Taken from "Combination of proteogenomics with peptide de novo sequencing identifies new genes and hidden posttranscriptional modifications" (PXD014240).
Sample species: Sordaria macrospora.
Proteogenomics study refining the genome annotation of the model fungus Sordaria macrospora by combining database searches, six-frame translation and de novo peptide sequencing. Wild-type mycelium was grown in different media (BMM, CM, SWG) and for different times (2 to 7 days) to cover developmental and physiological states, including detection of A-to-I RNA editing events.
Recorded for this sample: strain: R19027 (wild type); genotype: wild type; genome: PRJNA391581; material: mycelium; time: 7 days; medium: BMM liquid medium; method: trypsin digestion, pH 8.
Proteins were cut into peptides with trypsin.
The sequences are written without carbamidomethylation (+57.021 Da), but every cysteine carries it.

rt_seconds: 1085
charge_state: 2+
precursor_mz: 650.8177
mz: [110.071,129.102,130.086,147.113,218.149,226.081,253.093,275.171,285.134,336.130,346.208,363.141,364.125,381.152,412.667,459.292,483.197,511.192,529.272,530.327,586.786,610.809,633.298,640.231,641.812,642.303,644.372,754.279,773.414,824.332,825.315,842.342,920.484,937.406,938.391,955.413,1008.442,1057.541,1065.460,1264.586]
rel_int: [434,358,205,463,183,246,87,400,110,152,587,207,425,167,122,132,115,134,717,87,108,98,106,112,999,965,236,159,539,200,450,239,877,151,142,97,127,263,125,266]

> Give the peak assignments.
{"641.812": "precursor-H2O++", "642.303": "precursor-NH3++", "920.484": "y9+", "529.272": "y10++", "346.208": "y4+", "773.414": "y8+", "147.113": "y1+", "825.315": "b7-NH3+", "110.071": "imm H", "364.125": "b3-NH3+", "275.171": "y3+", "129.102": "y1-H2O+", "1057.541": "y10+", "226.081": "b2-H2O+", "842.342": "b7+", "644.372": "y7+", "363.141": "b3-H2O+", "130.086": "y1-NH3+", "824.332": "b7-H2O+", "218.149": "y2+", "381.152": "b3+", "754.279": "b6-NH3+", "938.391": "b8-NH3+", "511.192": "b4-NH3+", "459.292": "y5+", "412.667": "b7-H2O++", "640.231": "b5-NH3+", "285.134": "HF internal", "586.786": "y11++", "253.093": "DH internal", "530.327": "y6+"}

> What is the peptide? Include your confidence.
QDHFENAIAGAK
Estimated confidence: 0.99

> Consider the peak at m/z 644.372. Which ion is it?
The identity of the m/z 644.372 peak is y7+: the last 7 residues (NAIAGAK), charge 1+.